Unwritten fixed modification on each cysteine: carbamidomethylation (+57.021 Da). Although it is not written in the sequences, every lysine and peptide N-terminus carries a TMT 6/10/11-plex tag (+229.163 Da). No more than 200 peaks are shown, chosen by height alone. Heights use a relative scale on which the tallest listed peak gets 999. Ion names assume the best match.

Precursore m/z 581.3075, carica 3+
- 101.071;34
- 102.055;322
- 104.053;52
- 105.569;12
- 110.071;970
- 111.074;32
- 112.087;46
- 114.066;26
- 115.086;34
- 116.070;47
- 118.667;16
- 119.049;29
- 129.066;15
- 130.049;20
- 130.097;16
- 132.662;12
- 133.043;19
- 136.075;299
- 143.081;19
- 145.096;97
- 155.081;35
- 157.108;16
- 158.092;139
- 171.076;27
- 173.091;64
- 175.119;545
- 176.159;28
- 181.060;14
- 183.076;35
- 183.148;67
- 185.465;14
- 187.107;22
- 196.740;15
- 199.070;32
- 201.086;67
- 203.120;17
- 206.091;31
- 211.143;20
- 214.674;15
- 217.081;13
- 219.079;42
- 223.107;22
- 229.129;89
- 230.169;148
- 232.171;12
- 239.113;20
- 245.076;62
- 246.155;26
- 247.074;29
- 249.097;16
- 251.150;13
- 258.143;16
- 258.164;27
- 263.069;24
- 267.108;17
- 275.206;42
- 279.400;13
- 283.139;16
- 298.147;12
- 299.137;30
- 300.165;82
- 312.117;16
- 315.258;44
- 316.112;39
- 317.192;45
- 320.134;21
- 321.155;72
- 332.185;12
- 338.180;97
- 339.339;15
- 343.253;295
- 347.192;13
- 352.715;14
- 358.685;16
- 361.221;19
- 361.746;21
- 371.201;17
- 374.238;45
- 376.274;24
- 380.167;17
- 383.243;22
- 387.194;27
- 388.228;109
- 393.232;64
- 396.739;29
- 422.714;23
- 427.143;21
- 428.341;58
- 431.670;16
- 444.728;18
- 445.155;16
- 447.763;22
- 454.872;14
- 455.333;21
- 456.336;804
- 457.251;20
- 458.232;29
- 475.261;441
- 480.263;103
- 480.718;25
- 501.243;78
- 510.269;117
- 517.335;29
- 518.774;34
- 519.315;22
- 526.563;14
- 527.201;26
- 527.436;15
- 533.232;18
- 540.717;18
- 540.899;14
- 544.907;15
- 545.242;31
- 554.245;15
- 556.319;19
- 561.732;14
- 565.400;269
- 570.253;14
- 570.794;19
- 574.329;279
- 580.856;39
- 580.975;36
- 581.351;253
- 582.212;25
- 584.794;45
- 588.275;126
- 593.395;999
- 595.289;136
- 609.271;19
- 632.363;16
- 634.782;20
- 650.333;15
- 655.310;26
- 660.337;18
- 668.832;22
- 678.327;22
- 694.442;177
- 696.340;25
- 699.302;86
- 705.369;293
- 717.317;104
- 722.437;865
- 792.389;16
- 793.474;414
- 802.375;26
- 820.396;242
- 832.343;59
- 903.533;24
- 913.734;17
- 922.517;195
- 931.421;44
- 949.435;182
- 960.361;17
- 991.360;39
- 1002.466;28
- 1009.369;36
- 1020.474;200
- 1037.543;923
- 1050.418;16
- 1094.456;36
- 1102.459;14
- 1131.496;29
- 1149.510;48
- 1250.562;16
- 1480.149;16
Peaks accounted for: 175.12 -> y_1 +R, 246.16 -> y_2 +A, 317.19 -> y_3 +A, 388.23 -> y_4 +A, 475.26 -> y_5 +S, 574.33 -> y_6 +V, 705.37 -> y_7 +M, 820.40 -> y_8 +D, 949.44 -> y_9 +E, 1020.47 -> y_10 +A, 1149.51 -> y_11 +E, 343.25 -> b_1 +L, 456.34 -> b_2 +I, 593.40 -> b_3 +H, 722.44 -> b_4 +E, 793.47 -> b_5 +A, 922.52 -> b_6 +E, 1037.54 -> b_7 +D, 584.79 -> b_8(2+) +M, 157.11 -> y_1-18, 158.09 -> y_1-17, 229.13 -> y_2-17, 300.17 -> y_3-17, 371.20 -> y_4-17, 457.25 -> y_5-18, 458.23 -> y_5-17, 556.32 -> y_6-18, 931.42 -> y_9-18, 1002.47 -> y_10-18, 1131.50 -> y_11-18, 634.78 -> y_12-18(2+), 352.72 -> b_4-18(2+), 510.27 -> b_7-18(2+), 315.26 -> a_1, 428.34 -> a_2, 565.40 -> a_3, 694.44 -> a_4, 115.09 -> internal AA-28, 143.08 -> internal AA, 173.09 -> internal EA-28, 183.08 -> internal EA-18, 187.11 -> internal VS, 201.09 -> internal EA, 217.08 -> internal ED-28, 219.08 -> internal DM-28, 239.11 -> internal HE-28, 245.08 -> internal ED, 247.07 -> internal DM, 249.10 -> internal HE-18, 251.15 -> internal IH, 258.14 -> internal VSA, 267.11 -> internal HE, 316.11 -> internal AED, 445.16 -> internal EAED, 102.06 -> imm(E), 104.05 -> imm(M), 110.07 -> imm(H), 112.09 -> imm(R-17), 230.17 -> whole tag, 111.07 -> imm(H) isotope
Putative peptide: LIHEAEDMVSAAAR
Estimated confidence: firm, 99%
Mods: only the fixed ones
Chemical formula: C71[13C]4H125N20[15N]O24S
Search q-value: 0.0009
From protein: Arf-GAP domain-containing protein (NEMVEDRAFT_v1g241184, A7RWJ1)
Residues: 559-572
Species: Nematostella vectensis
Observed mass: 1740.901 Da
Order not shown by the fragments: none

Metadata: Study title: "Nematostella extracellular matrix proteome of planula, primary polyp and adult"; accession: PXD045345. The specimen is from Nematostella vectensis. Experimental condition: material: decellularized mesoglea (extracellular matrix). enzyme=trypsin. Spectra were acquired on Q Exactive.